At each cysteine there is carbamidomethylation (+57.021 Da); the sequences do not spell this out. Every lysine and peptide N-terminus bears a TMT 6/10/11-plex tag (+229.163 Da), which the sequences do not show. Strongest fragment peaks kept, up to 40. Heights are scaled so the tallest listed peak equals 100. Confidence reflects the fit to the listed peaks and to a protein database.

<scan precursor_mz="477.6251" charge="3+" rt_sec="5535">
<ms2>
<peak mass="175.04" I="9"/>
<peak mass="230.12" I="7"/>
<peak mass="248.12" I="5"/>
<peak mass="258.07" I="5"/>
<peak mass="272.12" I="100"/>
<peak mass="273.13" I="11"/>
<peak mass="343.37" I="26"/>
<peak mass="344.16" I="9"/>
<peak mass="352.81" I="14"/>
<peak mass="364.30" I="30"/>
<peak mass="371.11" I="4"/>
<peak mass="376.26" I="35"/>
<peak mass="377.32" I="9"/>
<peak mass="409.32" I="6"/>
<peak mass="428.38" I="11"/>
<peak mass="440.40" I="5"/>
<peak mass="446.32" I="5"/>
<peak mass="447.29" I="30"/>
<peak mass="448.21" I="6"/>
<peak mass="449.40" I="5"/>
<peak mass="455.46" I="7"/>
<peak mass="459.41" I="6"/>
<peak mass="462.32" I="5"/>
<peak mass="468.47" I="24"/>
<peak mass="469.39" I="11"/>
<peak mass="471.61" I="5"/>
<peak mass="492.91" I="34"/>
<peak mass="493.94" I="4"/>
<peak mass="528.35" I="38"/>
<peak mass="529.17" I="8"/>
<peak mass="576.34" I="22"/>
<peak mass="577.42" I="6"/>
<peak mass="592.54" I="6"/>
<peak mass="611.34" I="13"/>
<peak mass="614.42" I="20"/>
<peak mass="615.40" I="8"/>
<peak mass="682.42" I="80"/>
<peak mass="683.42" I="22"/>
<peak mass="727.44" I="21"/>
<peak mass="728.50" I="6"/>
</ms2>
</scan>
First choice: LAESPQLSK, probability 80%
Peak assignments: 376.26 -> y1, 576.34 -> y3, 352.81 -> y4^2, 343.37 -> b1, 727.44 -> b5, 364.30 -> b5^2, 428.38 -> b6^2, 528.35 -> b8^2, 446.32 -> y2-NH3, 377.32 -> y1+i, 577.42 -> y3+i, 728.50 -> b5+i

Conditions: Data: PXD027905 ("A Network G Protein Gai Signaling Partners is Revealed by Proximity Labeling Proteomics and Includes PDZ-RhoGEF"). Origin (species): Homo sapiens. Enzyme: trypsin. Fragmentation was carried out by CID, with Orbitrap Fusion as the instrument. The fragment scans are low resolution (about ±0.5 m/z).